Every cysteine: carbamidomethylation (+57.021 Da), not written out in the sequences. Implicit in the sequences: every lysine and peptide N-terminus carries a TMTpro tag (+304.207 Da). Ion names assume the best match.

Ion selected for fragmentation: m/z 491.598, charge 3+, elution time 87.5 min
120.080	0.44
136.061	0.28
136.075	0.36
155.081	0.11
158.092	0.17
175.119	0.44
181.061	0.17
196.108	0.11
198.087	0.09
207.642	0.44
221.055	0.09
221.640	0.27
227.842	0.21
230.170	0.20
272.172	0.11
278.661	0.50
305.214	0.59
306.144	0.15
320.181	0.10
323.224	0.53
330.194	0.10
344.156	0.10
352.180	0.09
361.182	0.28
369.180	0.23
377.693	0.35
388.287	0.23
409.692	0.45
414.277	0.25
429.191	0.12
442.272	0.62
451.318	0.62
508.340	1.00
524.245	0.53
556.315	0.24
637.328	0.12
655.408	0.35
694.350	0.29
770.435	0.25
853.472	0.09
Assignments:
451.32 → y1
508.34 → y2
655.41 → y3
770.44 → y4
442.27 → b1
221.64 → b1(2+)
556.32 → b2
278.66 → b2(2+)
352.18 → b3(2+)
409.69 → b4(2+)
853.47 → y5-CH4SO
414.28 → a1
120.08 → immonium F
305.21 → cleaved tag
Likeliest peptide: HNM(+15.99)DFGK
Confidence in the match: very strong
Chemical formula: C52[13C]14H103N13[15N]4O18S; Calculated mass: 1471.7739 Da; Matched intensity: 49%; Cleavages seen: 6 of 6; Source protein: C-Maf-inducing protein (CMIP, Q8IY22); Residues: 273-279; Observed mass: 1471.772 Da

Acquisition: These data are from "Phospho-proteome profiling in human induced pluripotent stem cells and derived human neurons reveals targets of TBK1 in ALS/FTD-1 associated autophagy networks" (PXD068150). Sampled organism(s): Homo sapiens. The protease used was trypsin. Precursor fragmentation: HCD.